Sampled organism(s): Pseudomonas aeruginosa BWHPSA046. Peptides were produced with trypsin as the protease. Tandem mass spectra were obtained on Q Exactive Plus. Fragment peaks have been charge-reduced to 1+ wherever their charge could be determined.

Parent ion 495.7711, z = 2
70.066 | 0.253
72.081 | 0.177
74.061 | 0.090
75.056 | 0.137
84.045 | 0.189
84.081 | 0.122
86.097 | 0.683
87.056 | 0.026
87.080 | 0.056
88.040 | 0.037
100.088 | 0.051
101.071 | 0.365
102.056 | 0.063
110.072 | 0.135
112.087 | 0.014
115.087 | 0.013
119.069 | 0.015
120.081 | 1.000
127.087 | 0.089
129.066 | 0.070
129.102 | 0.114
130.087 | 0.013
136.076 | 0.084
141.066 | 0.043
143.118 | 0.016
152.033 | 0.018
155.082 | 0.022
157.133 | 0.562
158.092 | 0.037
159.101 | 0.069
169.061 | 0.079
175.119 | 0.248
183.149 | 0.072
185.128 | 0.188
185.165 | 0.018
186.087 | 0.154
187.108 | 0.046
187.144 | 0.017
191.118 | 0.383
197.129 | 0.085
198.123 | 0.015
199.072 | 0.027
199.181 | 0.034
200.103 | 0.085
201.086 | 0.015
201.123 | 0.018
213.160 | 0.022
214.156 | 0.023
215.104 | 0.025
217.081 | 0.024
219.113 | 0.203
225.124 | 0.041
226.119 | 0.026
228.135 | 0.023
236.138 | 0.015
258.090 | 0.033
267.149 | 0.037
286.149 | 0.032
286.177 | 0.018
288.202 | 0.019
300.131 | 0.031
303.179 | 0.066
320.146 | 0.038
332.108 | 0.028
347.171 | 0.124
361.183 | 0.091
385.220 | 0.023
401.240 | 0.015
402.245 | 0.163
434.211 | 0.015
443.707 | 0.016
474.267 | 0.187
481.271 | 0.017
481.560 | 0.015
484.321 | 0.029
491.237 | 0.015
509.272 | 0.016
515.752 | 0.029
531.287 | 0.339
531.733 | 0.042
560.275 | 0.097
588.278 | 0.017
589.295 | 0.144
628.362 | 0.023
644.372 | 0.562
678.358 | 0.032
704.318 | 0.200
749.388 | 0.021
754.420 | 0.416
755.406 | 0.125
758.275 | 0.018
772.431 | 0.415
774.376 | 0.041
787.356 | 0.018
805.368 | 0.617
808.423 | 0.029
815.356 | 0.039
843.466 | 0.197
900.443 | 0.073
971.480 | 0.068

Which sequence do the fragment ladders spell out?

The 2+ precursor ion, m/z 495.7711, has neutral mass 989.528 Da.

y series (read from the C-terminus; start 19.018, water plus a proton):
y1 175.119: +156.101 = R
y2 303.179: +128.060 = Q
y3 402.245: +99.066 = V
y4 531.287: +129.042 = E
y5 644.372: +113.085 = L/I
y6 772.431: +128.059 = Q
y7 843.466: +71.035 = A
Mass difference, last y ion to MH+: 147.07 = F

b ladder, starting at 1.007 for a proton, read from the N-terminus:
b2 219.113: +218.106 = a gap that could be A + F
b3 347.171: +128.058 = Q
b5 589.295: +242.124 = a gap that could be E + L/I, or K + N
Subtracting water and the last b ion from MH+: 383.23 = a gap that this step does not resolve

Peptide: FAQLEVQR | calculated mass: 989.529 Da. Caveat: nothing in these steps tells L from I.

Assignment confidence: 0.99
Labelled peaks: y1 at 175.119; y2 at 303.179; y3 at 402.245; y4 at 531.287; y5 at 644.372; y6 at 772.431; y7 at 843.466; b2 at 219.113; b3 at 347.171; b5 at 589.295; y1-NH3 at 158.092; y2-NH3 at 286.149; y3-NH3 at 385.220; y6-H2O at 754.420; y6-NH3 at 755.406; a2 at 191.118; int(AQ) at 200.103; int(VQ) at 228.135; Imm-V at 72.081; Imm-E-H2O at 84.045; Imm-L/I at 86.097; Imm-Q at 101.071; Imm-E at 102.056; Imm-R-NH3 at 112.087; Imm-F at 120.081